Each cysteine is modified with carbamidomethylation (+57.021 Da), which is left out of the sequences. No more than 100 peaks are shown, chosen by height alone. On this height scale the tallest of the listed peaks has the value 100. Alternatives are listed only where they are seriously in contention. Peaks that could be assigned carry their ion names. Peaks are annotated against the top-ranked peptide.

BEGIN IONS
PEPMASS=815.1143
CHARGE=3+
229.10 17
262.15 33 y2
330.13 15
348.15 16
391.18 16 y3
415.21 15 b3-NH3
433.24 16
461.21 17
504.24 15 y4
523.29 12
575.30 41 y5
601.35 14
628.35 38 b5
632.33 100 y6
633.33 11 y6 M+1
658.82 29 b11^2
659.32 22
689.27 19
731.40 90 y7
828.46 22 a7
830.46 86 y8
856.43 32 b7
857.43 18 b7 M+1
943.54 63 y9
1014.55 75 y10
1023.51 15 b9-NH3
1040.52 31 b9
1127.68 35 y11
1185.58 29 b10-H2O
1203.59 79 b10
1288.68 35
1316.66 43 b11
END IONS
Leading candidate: FRQPVPMPSYLIAIVVGALESR
ID confidence: 0.99
Explained intensity: 83%
Cleavages seen: 14 of 21
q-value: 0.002
From protein: Leukotriene A(4) hydrolase (LTA4H, A0A671UCF5)
Protein positions: 189-210
Protein's organism: Sparus aurata
Precursor neutral mass: 2442.321 Da
Order taken from the database: F1-V5, P6-M7, P8-S9, S21-R22

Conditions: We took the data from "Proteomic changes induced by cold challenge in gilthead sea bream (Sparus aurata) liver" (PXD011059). The sample was prepared from Sparus aurata. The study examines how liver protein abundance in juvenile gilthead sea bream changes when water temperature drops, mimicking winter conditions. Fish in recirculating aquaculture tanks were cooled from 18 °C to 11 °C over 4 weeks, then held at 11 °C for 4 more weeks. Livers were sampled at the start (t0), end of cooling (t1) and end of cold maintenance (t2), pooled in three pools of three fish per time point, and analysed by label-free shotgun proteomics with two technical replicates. For digestion, trypsin was used. Recorded on Q-Tof Ultima. Low-resolution MS/MS; allow 0.5 m/z on fragment masses.